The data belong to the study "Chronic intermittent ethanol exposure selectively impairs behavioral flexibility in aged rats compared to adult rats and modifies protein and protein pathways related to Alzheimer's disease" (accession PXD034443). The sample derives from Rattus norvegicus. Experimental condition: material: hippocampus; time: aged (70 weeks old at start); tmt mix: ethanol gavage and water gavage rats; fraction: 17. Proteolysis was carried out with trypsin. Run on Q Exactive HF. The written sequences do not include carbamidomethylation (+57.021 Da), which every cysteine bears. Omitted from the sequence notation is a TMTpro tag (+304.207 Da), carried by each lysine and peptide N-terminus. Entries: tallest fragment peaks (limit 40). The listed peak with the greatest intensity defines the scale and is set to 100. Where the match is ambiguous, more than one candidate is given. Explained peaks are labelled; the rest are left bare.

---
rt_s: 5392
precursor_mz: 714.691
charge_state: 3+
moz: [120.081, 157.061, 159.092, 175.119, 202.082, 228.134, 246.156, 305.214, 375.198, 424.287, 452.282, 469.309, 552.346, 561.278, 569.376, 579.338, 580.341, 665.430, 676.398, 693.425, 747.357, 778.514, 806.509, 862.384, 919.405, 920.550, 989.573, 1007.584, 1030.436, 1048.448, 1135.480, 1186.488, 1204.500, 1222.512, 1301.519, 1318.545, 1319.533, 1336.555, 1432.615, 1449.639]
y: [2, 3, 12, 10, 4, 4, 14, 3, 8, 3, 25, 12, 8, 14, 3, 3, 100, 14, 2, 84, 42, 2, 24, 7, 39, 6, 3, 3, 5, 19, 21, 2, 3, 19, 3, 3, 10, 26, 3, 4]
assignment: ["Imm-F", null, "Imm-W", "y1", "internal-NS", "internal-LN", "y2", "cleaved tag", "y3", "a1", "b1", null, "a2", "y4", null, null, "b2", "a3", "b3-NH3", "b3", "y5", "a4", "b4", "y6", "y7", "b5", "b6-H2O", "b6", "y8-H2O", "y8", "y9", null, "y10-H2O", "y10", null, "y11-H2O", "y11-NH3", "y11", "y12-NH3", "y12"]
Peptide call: FQILNSSEGDWWEAR (almost certain, 99%)
PTMs: only the fixed ones
Monoisotopic mass: 2141.0503 Da
Matched intensity: 96%
Source protein: Tyrosine-protein kinase Fyn (Fyn, Q62844)
Residues: 109-123
Neutral mass: 2141.051 Da